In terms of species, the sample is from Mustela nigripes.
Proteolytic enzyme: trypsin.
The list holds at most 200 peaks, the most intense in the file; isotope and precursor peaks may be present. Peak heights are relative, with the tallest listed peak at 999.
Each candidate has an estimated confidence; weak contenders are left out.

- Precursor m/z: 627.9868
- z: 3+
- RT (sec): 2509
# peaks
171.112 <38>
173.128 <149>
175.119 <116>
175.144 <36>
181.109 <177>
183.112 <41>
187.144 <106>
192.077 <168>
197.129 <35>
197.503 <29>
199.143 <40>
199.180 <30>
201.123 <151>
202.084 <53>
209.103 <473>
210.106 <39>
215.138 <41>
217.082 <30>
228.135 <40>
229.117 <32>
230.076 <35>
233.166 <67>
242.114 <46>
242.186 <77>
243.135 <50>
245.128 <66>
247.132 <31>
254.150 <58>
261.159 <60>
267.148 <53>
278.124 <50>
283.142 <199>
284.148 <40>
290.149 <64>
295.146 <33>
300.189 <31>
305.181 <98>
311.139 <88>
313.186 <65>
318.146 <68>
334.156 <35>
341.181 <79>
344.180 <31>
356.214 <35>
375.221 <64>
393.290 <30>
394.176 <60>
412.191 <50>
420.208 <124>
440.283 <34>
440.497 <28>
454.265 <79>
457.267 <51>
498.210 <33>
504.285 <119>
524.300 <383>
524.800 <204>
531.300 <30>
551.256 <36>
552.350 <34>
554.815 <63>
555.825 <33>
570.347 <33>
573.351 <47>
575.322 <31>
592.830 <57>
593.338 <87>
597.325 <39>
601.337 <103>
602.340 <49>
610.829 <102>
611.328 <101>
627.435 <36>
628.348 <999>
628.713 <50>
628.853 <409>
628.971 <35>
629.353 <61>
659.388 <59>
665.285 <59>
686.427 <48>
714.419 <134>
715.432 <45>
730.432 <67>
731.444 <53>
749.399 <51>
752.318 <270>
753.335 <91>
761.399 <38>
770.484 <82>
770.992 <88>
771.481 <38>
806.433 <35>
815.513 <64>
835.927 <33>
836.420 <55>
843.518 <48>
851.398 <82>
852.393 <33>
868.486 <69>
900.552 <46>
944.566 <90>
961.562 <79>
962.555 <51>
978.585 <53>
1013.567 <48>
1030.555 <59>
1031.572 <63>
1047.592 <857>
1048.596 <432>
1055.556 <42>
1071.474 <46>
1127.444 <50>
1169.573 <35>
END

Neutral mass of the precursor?
Mass (neutral) 1880.939 Da, computed as (m/z − 1.00728) × 3.

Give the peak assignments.
305.181 is y3, 420.208 is y4, 551.256 is y5, 665.285 is y6, 752.318 is y7, 851.398 is y8, 1071.474 is y10, 242.114 is b3, 341.181 is b4, 454.265 is b5, 601.337 is b6, 714.419 is b7, 868.486 is b9, 1031.572 is b10, 313.186 is a4, 686.427 is a7, 602.340 is b6 13C

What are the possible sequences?
SPGVIFIPGYVSNMN(+0.98)GTK
Certainty: 98%

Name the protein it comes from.
Palmitoyl-protein thioesterase ABHD10, mitochondrial (ABHD10, M3XMU1, Mustela putorius), residues 74 to 91; number of other genes with the same peptide: 1.

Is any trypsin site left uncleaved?
None were missed.

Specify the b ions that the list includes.
b3, b4, b5, b6, b7, b9 and b10.